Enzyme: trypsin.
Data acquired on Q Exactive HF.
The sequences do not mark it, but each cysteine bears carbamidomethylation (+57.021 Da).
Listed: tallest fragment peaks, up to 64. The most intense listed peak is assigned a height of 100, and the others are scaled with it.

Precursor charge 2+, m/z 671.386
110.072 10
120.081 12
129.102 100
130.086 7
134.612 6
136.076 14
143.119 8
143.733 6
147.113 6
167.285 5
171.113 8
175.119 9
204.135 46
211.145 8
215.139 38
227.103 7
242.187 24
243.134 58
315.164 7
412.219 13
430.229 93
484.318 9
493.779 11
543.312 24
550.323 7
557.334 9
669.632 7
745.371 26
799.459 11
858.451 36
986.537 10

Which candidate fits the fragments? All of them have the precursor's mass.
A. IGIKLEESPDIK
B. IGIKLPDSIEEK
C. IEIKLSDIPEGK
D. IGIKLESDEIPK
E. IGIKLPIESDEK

IEIKLSDIPEGK, candidate C. b and y ions matched to peaks: 2 for A, 2 for B, 12 for C, 2 for D and 2 for E.

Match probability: 99%
Labelled peaks: {"y1-H2O": 129.102, "y1-NH3": 130.086, "y1": 147.113, "y2": 204.135, "IP internal": 211.145, "a2": 215.139, "PE internal": 227.103, "IK internal": 242.187, "b2": 243.134, "y3-H2O": 315.164, "y4-H2O": 412.219, "y4": 430.229, "b4": 484.318, "y9^2": 493.779, "y5": 543.312, "y10^2": 550.323, "y7": 745.371, "b7": 799.459, "y8": 858.451, "y9": 986.537}